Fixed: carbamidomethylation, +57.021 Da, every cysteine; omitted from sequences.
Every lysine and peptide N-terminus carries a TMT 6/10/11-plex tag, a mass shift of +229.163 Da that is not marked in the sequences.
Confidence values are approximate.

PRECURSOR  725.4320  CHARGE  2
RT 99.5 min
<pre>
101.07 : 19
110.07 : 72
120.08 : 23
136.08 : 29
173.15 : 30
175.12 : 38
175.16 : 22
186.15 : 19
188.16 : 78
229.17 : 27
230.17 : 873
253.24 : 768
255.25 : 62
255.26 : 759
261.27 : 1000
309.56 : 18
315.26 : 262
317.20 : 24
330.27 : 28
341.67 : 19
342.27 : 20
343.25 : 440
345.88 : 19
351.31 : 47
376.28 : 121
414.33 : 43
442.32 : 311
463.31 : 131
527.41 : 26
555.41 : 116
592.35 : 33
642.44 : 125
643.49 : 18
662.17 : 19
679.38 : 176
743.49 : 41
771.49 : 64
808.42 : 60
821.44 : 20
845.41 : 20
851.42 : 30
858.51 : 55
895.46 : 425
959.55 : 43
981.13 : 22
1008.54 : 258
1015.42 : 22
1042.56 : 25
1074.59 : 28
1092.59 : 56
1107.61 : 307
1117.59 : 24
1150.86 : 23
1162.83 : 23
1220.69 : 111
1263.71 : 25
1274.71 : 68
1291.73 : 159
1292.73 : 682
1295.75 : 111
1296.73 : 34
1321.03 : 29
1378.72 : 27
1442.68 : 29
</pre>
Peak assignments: y1 376.28, y2 463.31, y3 592.35, y4 679.38, y5 808.42, y6 895.46, y7 1008.54, y8 1107.61, b1 343.25, b2 442.32, b3 555.41, b4 642.44, b6 858.51, b8 1074.59, a1 315.26, a2 414.33, a3 527.41, whole tag 230.17
Proposed sequence: IVISESESK
Est. probability: 99%
Modified residues: only the fixed ones
Molecular formula: C58[13C]8H114N12[15N]2O21
Theoretical neutral mass: 1448.8492 Da
Precursor error: +0.2 ppm
Matched intensity: 44%
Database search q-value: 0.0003
From protein: Armadillo repeat-containing domain-containing protein (MGAL_10B055326, A0A8B6CT71)
Order not shown by the fragments: none

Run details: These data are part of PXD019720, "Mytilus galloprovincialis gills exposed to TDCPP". The sample was sourced from Mytilus galloprovincialis. Experimental condition: run type: fraction series; material: gills; mixed conditions: control, solvent control (acetone) and TDCPP 10 µg/L at 7 and 28 days; extract: high pH reversed-phase peptide fraction; fraction: fraction 4. The peptides come from proteins digested with trypsin. Instrument for these spectra: LTQ Orbitrap Elite.